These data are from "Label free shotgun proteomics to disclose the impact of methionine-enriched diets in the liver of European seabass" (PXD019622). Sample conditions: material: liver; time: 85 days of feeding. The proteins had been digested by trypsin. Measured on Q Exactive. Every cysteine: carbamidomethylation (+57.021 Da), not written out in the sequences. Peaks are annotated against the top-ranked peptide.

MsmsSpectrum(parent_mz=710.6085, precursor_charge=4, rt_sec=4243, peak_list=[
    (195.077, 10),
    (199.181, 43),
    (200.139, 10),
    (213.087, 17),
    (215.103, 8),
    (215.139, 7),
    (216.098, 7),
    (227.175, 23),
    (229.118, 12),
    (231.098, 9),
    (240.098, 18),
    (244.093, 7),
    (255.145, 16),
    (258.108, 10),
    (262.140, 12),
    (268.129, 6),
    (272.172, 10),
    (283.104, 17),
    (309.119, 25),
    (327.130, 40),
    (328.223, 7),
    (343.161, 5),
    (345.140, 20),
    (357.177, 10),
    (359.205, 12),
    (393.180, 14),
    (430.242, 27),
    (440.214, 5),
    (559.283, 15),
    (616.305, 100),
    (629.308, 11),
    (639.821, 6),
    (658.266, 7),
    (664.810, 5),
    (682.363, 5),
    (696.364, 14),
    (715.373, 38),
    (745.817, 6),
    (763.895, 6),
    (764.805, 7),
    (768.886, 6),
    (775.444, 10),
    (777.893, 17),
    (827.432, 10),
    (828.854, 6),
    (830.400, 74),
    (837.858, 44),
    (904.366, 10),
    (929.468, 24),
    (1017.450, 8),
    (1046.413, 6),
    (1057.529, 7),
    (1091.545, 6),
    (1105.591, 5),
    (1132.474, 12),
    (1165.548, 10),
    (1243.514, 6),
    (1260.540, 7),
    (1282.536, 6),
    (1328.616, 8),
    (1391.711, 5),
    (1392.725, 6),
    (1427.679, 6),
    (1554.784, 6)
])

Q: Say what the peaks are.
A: [(272.172, "y2"), (359.205, "y3"), (430.242, "y4"), (559.283, "y5"), (616.305, "y6"), (715.373, "y7"), (830.400, "y8"), (929.468, "y9"), (1057.529, "y10"), (227.175, "b2"), (328.223, "b3"), (639.821, "b12++"), (1391.711, "b13"), (696.364, "b13++"), (1554.784, "b14"), (777.893, "b14++"), (827.432, "b15++"), (255.145, "y2-NH3"), (775.444, "b7-H2O"), (768.886, "b14-H2O++"), (199.181, "a2"), (213.087, "int(PD)"), (215.103, "int(VD)"), (215.139, "int(IT)"), (229.118, "int(VE)"), (240.098, "int(EQ-H2O)"), (258.108, "int(EQ)"), (343.161, "int(QVD)"), (345.140, "int(GEAS)"), (357.177, "int(VEQ)"), (1392.725, "b13 13C")]

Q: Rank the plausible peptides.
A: IITAEKHPDADSLYVEQVDVGEASPR 0.99

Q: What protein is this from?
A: Aminoacyl tRNA synthetase complex interacting multifunctional protein 1a (aimp1a, A0A8C4EKV3), residues 164 to 189.